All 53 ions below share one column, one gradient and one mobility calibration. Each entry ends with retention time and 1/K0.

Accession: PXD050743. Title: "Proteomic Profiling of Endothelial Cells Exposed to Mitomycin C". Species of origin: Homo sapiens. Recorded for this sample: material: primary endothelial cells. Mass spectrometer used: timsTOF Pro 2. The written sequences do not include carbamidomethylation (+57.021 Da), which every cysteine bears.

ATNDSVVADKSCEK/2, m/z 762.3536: 7.0 min, 1/K0 1.071
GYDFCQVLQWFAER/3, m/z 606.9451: 62.3 min, 1/K0 0.853
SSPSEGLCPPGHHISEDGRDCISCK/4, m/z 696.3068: 15.1 min, 1/K0 0.950
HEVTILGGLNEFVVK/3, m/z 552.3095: 51.9 min, 1/K0 0.890
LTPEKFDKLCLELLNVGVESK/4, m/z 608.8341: 51.8 min, 1/K0 0.897
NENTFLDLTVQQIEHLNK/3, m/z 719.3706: 56.9 min, 1/K0 0.982
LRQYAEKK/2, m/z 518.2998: 5.0 min, 1/K0 0.859
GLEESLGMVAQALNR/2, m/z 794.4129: 55.0 min, 1/K0 1.115
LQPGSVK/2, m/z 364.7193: 7.9 min, 1/K0 0.742
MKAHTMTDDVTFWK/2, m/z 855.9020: 28.5 min, 1/K0 1.101
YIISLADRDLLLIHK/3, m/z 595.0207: 48.9 min, 1/K0 0.878
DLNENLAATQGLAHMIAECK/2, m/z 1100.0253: 50.1 min, 1/K0 1.355
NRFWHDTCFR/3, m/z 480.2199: 18.2 min, 1/K0 0.782
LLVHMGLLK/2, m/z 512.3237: 35.8 min, 1/K0 0.896
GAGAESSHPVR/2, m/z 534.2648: 5.5 min, 1/K0 0.876
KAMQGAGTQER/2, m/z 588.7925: 5.3 min, 1/K0 0.889
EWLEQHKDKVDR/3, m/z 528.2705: 9.5 min, 1/K0 0.833
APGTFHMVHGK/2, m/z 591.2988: 10.0 min, 1/K0 0.912
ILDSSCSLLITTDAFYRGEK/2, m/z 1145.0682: 49.6 min, 1/K0 1.346
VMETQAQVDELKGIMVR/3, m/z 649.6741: 38.7 min, 1/K0 0.947
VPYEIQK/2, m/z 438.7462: 13.5 min, 1/K0 0.824
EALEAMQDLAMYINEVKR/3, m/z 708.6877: 58.0 min, 1/K0 0.947
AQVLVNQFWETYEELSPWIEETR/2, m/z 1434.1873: 62.8 min, 1/K0 1.413
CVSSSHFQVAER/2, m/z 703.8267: 11.9 min, 1/K0 1.018
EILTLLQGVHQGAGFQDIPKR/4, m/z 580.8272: 45.9 min, 1/K0 0.896
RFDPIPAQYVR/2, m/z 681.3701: 29.0 min, 1/K0 0.989
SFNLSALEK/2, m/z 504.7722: 33.8 min, 1/K0 0.842
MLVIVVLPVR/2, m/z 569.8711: 58.3 min, 1/K0 0.883
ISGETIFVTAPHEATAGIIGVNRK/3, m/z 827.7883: 41.6 min, 1/K0 1.120
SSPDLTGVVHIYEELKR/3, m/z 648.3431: 48.2 min, 1/K0 0.914
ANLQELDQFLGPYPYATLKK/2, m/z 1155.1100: 53.9 min, 1/K0 1.323
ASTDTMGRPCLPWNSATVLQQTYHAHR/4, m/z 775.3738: 38.7 min, 1/K0 0.997
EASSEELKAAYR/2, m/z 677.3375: 11.3 min, 1/K0 0.997
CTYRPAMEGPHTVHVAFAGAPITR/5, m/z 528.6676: 29.6 min, 1/K0 0.884
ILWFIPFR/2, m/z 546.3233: 62.0 min, 1/K0 0.875
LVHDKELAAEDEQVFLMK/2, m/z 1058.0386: 33.1 min, 1/K0 1.234
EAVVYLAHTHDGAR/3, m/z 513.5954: 13.5 min, 1/K0 0.837
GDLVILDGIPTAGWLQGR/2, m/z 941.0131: 60.8 min, 1/K0 1.149
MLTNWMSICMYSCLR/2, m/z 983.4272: 57.6 min, 1/K0 1.172
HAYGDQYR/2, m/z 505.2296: 6.6 min, 1/K0 0.867
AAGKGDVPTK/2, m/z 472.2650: 5.7 min, 1/K0 0.853
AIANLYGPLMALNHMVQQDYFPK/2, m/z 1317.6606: 61.8 min, 1/K0 1.382
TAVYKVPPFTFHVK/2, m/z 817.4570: 36.8 min, 1/K0 1.111
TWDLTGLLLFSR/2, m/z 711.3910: 62.4 min, 1/K0 1.013
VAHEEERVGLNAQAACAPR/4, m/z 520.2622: 13.3 min, 1/K0 0.852
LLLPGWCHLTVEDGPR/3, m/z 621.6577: 48.5 min, 1/K0 0.921
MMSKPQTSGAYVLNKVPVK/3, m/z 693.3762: 25.2 min, 1/K0 1.022
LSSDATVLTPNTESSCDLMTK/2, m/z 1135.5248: 33.4 min, 1/K0 1.268
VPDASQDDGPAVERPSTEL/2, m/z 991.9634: 24.7 min, 1/K0 1.150
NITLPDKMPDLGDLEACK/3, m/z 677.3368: 48.8 min, 1/K0 0.819
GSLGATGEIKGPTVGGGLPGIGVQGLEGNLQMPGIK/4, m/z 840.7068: 56.0 min, 1/K0 1.120
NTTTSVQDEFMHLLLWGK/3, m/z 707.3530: 61.5 min, 1/K0 0.895
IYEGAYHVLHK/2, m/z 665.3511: 15.2 min, 1/K0 1.003